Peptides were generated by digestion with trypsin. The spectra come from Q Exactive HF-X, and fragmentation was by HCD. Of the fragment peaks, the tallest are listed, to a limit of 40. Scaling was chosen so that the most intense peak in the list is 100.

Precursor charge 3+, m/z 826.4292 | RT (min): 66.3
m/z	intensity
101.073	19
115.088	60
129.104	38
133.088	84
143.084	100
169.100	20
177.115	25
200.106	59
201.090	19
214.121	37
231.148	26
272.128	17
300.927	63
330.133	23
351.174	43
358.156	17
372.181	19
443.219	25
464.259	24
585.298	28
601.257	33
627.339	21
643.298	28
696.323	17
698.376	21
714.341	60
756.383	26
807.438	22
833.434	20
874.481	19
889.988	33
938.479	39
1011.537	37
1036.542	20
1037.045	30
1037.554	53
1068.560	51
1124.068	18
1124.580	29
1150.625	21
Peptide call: AAAQNGWIEEEKIVMETLLGM[+15.9949]K 99%
PTMs: oxidation on M21
Intensity explained: 50%
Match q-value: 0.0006
Peak identities: 101.073 immonium Q | 115.088 a2 | 129.104 y1-H2O | 143.084 b2 | 214.121 b3 | 351.174 y3 | 358.156 int NGW | 372.181 int IEE | 464.259 y4 | 807.438 y7 | 833.434 y14^2+ | 874.481 y8-CH4SO | 889.988 y15^2+ | 938.479 y8 | 1011.537 y17^2+ | 1037.554 y9 | 1068.560 y18^2+ | 1124.068 y19-NH3^2+ | 1150.625 y10